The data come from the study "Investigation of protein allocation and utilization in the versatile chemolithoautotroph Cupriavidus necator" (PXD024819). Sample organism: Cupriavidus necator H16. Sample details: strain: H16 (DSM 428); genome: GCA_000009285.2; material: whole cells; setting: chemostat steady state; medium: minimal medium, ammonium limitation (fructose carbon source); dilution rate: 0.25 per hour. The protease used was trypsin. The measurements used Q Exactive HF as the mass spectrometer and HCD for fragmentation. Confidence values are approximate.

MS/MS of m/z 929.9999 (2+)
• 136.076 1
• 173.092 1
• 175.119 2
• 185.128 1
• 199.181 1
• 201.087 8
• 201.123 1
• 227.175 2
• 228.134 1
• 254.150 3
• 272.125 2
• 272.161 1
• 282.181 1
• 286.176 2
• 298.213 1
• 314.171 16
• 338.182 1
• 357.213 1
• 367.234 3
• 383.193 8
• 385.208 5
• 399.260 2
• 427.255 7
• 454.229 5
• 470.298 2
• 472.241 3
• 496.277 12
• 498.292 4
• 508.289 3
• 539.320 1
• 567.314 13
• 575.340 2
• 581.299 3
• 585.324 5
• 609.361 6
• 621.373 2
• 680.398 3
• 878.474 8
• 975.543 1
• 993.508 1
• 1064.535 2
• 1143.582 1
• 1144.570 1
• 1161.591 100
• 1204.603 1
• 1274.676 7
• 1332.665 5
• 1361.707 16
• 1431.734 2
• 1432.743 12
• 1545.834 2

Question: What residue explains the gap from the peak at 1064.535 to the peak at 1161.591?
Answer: Spacing 97.056 -> proline (P), residue mass 97.053.

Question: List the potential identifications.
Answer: {"AEIIASIPADQEIGLYR": "near certain, 99%"}

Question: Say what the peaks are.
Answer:
y_10 1161.59
b_3 314.17
y_12 1361.71
b_6-H2O 567.31
y_13 1432.74
b_2 201.09
y_7 878.47
b_4 427.26
y_11 1274.68
b_6 585.32
b_5 498.29
b_7-H2O 680.40
y_10++ 581.30
int IAS-H2O 254.15
y_4 508.29
y_14 1545.83
a_4 399.26
a_3 286.18
y_1 175.12
y_9 1064.54
int II 227.18
a_5 470.30
y_5 621.37
int IIA 298.21
y_10-NH3 1144.57
int II-CO 199.18
y_2 338.18
y_8 993.51
int IAS 272.16
y_10-H2O 1143.58
int IA 185.13
int IPA 282.18
a_2 173.09
imm(Y) 136.08
Probably mixed in: LSVQVGANDGETISIDLK/2 at m/z 929.99, with b_2 201.12, y_5 575.34, y_9 975.54, y_11 1204.60, y_13 1332.67, y_14 1431.73